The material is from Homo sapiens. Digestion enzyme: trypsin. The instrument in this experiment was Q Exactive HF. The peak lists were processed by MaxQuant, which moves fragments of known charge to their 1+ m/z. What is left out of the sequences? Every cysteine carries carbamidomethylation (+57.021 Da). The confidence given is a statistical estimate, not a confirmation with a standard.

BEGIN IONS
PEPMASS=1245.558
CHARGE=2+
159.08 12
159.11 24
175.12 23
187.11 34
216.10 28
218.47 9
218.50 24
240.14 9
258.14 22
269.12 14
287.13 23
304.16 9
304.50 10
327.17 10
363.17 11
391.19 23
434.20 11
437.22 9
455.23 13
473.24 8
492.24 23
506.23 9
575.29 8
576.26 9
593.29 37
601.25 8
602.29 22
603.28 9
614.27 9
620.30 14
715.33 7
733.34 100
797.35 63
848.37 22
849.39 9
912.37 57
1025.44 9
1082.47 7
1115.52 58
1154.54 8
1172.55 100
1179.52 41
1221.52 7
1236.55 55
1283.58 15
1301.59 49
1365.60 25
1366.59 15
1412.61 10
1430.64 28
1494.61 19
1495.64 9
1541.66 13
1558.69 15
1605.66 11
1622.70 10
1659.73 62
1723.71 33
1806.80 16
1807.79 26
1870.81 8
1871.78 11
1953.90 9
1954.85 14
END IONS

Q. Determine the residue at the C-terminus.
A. It is arginine (R).

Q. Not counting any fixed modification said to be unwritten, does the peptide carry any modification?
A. Yes. Reportable: oxidation on M18.

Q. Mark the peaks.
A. int AS at 159.08; a2 at 159.11; y1 at 175.12; b2 at 187.11; int SQ at 216.10; b3-H2O at 240.14; b3 at 258.14; y2-NH3 at 287.13; y2 at 304.16; b4-H2O at 327.17; int SQF at 363.17; y3 at 391.19; int ASQF at 434.20; b5-H2O at 455.23; b5 at 473.24; y4 at 492.24; y5-H2O at 575.29; y5-NH3 at 576.26; y5 at 593.29; b6-H2O at 602.29; b6-NH3 at 603.28; b6 at 620.30; y7-CH4SO at 733.34; y7 at 797.35; y8-CH4SO at 848.37; y8 at 912.37; y9 at 1025.44; y10 at 1082.47; y11-CH4SO at 1115.52; y12-CH4SO at 1172.55; y11 at 1179.52; y12 at 1236.55; y13-CH4SO at 1301.59; y13 at 1365.60; y14-CH4SO at 1430.64; y14 at 1494.61; y15-CH4SO at 1558.69; y15-NH3 at 1605.66; y15 at 1622.70; y16-CH4SO at 1659.73; y16 at 1723.71; y17 at 1870.81

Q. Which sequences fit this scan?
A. SVASQFFTQEEGPGIDGM[+15.9949]TTSER - firm, 99%

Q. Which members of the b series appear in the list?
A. b2, b3, b5 and b6.

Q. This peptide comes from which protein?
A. Symplekin (SYMPK, Q92797), residues 13 to 35.

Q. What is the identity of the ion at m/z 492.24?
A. The peak at m/z 492.24 is y4: the last 4 residues (TSER), charge 1+.